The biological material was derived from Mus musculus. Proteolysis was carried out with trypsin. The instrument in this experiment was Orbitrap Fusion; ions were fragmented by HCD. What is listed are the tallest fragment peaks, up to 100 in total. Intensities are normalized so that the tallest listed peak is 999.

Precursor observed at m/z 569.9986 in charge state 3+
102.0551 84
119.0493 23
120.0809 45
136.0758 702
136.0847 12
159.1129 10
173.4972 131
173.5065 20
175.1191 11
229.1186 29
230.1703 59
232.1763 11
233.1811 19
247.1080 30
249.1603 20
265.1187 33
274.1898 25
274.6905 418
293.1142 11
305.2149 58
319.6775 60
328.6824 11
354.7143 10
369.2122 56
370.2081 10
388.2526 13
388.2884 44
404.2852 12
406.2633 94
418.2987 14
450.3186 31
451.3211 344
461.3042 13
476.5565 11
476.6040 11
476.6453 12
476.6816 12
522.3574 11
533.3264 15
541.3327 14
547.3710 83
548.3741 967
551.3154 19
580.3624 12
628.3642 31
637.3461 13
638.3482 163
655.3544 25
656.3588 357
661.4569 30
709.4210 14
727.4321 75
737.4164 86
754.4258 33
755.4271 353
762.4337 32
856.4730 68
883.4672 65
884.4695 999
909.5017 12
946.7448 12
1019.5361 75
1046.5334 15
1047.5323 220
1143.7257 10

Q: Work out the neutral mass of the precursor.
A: The m/z less the proton mass (1.00728), all multiplied by 3, is 1706.974 Da.

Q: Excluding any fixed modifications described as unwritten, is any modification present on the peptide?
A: Yes, report a TMTpro tag on the N-terminus and a TMTpro tag on K9.

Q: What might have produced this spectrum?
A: (tmtpro)-TYSVEYLPK(tmtpro)
Est. probability: 0.99
Not ruled out: none in contention

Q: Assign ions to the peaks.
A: y(1) at 451.3211, y(2) at 548.3741, y(2)²⁺ at 274.6905, y(3) at 661.4569, b(1) at 406.2633, b(3) at 656.3588, b(4) at 755.4271, b(5) at 884.4695, b(6) at 1047.5323, b(2)-H2O at 551.3154, b(3)-H2O at 638.3482, b(4)-H2O at 737.4164, a(2) at 541.3327, a(3) at 628.3642, a(4) at 727.4321, a(5) at 856.4730, a(6) at 1019.5361, internal VE at 229.1186, internal EY-CO at 265.1187, internal EY at 293.1142, immonium E at 102.0551, immonium Y at 136.0758, intact tag at 305.2149